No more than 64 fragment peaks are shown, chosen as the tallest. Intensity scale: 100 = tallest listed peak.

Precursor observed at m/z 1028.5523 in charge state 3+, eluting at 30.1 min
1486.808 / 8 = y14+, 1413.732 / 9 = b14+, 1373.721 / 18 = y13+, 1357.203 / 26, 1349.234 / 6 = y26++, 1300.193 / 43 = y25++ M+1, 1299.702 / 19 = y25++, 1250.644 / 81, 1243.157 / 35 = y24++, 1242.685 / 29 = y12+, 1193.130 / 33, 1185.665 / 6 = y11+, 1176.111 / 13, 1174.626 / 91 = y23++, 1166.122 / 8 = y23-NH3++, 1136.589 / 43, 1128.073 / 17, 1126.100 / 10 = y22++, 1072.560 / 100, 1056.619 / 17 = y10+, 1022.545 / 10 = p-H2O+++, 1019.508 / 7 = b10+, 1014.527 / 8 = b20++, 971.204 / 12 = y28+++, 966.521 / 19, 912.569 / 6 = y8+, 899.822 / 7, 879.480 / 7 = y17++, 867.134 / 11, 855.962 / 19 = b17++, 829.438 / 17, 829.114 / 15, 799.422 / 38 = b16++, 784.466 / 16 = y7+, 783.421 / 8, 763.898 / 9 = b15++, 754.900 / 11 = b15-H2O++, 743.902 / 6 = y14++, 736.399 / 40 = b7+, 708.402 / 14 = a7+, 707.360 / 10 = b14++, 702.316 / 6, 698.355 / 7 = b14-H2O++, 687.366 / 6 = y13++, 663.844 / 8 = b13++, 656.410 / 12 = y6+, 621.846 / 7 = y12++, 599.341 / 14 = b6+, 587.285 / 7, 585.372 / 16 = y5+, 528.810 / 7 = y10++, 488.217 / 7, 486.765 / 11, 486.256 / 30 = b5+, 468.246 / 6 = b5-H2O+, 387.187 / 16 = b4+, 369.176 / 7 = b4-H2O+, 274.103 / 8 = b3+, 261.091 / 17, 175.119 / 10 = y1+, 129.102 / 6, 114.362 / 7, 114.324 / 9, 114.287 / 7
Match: GDTLVIHPGEHAVSLALMGEGSKQAPVTIR
P(correct): 99%
PTMs: none | Elemental formula: C134H223N39O42S | Mass error: +3.8 ppm | Intensity explained: 59% | Bonds covered: 21 of 29 | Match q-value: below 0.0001 | Taxon: Akkermansia muciniphila | Neutral mass: 3082.635 Da | Order taken from the database: G1-D2, G9-E10, H11-V13, G21-S22, P26-I29

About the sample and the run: Organism(s): Akkermansia muciniphila ATCC BAA-835. Sample conditions: strain: MucT (ATCC BAA-835); material: cells; medium: basal medium; treatment: vehicle control; time: 21 h. The digest was prepared with trypsin. MS/MS on Orbitrap Exploris 480, fragmentation by HCD.